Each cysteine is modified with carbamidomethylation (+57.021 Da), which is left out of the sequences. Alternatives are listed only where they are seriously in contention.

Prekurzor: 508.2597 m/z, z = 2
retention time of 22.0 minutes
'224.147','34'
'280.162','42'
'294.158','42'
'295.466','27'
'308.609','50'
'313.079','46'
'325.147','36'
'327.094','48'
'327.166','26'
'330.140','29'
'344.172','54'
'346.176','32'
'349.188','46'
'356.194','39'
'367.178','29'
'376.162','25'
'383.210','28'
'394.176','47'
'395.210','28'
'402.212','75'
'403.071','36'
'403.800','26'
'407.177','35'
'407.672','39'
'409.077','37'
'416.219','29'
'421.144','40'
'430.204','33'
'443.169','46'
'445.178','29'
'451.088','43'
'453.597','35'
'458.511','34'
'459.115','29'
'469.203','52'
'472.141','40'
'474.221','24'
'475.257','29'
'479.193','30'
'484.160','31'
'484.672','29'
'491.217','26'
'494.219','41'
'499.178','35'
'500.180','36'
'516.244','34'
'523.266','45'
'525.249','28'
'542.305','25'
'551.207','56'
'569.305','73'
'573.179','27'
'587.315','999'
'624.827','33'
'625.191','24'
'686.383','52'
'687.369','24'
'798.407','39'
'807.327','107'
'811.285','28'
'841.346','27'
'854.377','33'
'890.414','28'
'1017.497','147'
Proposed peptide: GGSQVPSLDR (weak)
Fragment matches: y5^2 = 294.16, b4 = 330.14, y5-H2O = 569.31, y5 = 587.32, y6 = 686.38

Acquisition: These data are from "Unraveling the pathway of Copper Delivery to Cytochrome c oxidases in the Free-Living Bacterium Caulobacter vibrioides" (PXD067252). In terms of species, the sample is from Caulobacter vibrioides NA1000. Experimental condition: strain: NA1000; material: whole cells. Enzymatic digestion was performed using trypsin. Data acquired on timsTOF Pro.